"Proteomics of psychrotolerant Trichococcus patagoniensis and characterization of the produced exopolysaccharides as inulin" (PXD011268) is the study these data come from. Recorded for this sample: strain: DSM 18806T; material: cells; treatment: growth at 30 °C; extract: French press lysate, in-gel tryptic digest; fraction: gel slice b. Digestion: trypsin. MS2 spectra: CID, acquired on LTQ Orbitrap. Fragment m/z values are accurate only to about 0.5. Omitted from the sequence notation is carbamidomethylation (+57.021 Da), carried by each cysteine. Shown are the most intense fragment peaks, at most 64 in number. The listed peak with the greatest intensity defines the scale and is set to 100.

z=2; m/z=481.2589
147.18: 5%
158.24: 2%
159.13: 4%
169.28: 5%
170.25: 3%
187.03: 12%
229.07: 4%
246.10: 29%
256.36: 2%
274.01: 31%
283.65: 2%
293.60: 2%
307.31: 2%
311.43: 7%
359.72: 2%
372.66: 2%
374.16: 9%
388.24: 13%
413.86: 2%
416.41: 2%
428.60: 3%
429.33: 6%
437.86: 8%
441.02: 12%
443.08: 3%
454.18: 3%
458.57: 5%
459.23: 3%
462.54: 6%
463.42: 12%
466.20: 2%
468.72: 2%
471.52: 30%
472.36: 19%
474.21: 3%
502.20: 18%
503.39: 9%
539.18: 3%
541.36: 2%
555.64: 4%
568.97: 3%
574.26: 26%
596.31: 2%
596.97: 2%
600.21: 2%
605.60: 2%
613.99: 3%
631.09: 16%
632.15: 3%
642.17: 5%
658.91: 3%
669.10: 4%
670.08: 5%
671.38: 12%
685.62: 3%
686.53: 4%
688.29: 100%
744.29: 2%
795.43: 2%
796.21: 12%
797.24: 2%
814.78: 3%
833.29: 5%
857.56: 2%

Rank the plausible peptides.
SWNADIKK (confident)

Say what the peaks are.
147.18 = y1; 159.13 = imm. W; 246.10 = a2; 274.01 = b2; 388.24 = y3 or b3; 441.02 = b4-H2O; 459.23 = b4; 574.26 = b5 or y5; 671.38 = y6-NH3; 688.29 = y6